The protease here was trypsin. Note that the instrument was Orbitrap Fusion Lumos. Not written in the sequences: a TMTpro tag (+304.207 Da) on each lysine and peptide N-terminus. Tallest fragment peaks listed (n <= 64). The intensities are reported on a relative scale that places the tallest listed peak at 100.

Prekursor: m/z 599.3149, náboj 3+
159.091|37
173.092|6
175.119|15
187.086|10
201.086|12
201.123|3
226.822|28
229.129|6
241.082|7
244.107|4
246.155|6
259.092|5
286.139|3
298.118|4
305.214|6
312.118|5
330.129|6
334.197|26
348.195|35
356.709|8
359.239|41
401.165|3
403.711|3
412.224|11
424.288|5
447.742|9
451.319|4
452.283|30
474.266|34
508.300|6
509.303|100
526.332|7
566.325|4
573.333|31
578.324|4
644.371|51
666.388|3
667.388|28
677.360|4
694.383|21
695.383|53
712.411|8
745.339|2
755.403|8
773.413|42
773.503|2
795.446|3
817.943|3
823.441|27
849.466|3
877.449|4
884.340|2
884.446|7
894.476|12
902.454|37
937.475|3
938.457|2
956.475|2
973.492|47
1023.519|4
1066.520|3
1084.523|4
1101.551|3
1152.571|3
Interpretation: FGWQAEEAVDIAR (0.99)
Modifications: only the fixed ones
Chemical formula: C75[13C]7H123N19[15N]2O24
Theoretical neutral mass: 1794.9225 Da
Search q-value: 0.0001
Order not fixed by the main ion series: none
Marked peaks: 175.119 -> y1 +R; 246.155 -> y2 +A; 359.239 -> y3 +I; 474.266 -> y4 +D; 573.333 -> y5 +V; 644.371 -> y6 +A; 773.413 -> y7 +E; 902.454 -> y8 +E; 973.492 -> y9 +A; 1101.551 -> y10 +Q; 452.283 -> b1 +F; 509.303 -> b2 +G; 695.383 -> b3 +W; 823.441 -> b4 +Q; 894.476 -> b5 +A; 1023.519 -> b6 +E; 1152.571 -> b7 +E; 229.129 -> y2-NH3; 755.403 -> y7-H2O; 884.446 -> y8-H2O; 1084.523 -> y10-NH3; 877.449 -> b5-NH3; 424.288 -> a1; 667.388 -> a3; 795.446 -> a4; 173.092 -> internal AE-CO; 201.086 -> internal AE; 241.082 -> internal EE-H2O; 244.107 -> internal GW; 259.092 -> internal EE; 286.139 -> internal AVD; 312.118 -> internal AEE-H2O; 330.129 -> internal AEE; 401.165 -> internal AEEA; 159.091 -> imm W; 305.214 -> intact tag